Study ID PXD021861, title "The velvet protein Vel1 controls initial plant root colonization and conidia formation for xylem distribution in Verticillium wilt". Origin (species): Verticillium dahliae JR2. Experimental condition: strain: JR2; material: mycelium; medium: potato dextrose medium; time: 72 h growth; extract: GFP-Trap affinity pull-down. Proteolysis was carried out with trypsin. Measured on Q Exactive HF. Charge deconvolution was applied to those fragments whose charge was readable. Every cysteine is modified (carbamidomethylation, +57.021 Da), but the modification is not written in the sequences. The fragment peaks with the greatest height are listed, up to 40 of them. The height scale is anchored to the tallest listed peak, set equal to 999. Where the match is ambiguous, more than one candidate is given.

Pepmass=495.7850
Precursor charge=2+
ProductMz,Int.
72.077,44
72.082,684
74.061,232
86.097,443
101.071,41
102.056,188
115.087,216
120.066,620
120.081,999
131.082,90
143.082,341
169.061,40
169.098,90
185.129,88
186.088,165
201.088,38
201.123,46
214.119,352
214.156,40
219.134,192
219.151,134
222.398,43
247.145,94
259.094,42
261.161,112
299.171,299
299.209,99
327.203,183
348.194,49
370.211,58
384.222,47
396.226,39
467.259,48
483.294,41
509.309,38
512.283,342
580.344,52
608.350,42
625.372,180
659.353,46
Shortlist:
  AAALGQIFVT 99%
Mods: none | Formula: C46H75N11O13 | Calculated monoisotopic mass: 989.5546 Da | Precursor mass error: +0.9 ppm | Cleavages seen: 8 of 9 | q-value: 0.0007 | Cleavage: one end was not made by the enzyme | Order taken from the database: none
Ions assigned: 72.082 -> imm. V, 74.061 -> imm. T, 86.097 -> imm. L/I, 101.071 -> imm. Q, 102.056 -> y1-H2O, 115.087 -> a2, 120.066 -> y1, 120.081 -> imm. F, 143.082 -> b2, 185.129 -> AL internal, 186.088 -> GQ internal, 201.123 -> y2-H2O, 214.119 -> b3, 219.134 -> y2, 219.151 -> FV-CO internal, 247.145 -> FV internal, 261.161 -> IF internal, 299.171 -> LGQ internal, 299.209 -> a4, 327.203 -> b4, 348.194 -> y3-H2O, 370.211 -> ALGQ internal, 384.222 -> b5, 512.283 -> b6, 625.372 -> b7